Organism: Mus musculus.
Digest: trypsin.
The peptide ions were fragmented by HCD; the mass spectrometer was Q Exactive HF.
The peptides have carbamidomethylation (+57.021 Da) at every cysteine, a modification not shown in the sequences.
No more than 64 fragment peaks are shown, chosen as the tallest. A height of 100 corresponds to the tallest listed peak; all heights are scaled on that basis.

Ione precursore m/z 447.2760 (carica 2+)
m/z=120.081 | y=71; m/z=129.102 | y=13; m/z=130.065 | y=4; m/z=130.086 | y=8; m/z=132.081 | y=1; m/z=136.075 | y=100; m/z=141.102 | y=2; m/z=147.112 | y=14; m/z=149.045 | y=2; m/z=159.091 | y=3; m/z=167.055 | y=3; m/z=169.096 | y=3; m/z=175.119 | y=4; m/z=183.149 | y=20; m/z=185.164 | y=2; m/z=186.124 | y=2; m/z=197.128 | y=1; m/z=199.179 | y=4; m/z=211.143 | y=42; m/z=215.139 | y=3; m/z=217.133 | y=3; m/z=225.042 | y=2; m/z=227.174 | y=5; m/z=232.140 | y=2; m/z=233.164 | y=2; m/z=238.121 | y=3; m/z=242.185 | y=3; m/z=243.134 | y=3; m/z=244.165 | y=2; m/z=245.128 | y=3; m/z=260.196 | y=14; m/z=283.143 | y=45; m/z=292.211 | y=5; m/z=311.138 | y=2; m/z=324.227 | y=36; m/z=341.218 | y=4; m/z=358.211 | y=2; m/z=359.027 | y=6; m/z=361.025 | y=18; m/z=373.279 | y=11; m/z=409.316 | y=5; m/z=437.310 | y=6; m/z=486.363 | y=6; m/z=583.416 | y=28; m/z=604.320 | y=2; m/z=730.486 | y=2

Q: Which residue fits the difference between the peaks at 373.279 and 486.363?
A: The gap comes to 113.084. The residue that fits is leucine or isoleucine (L/I), residue mass 113.084.

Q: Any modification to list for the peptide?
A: Modifications to report: none.

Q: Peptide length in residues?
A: 7 residues long.

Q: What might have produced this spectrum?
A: YFPLLLK
Confidence in the match: 0.99

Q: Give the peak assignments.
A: 120.081 imm F, 129.102 y1-H2O, 130.086 y1-NH3, 136.075 imm Y, 147.112 y1, 183.149 internal PL-CO, 199.179 internal LL-CO, 211.143 internal PL, 217.133 internal FP-CO, 227.174 internal LL, 242.185 y2-H2O, 245.128 internal FP, 260.196 y2, 283.143 a2, 292.211 y5²⁺, 311.138 b2, 324.227 internal PLL, 358.211 internal FPL, 373.279 y3, 437.310 internal PLLL, 486.363 y4, 583.416 y5, 730.486 y6

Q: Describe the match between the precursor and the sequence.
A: The error is -5.3 ppm relative to the theoretical m/z of 447.2784.

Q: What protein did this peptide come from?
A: ATPase family AAA domain-containing protein 5 (Atad5, Q4QY64), residues 946 to 952.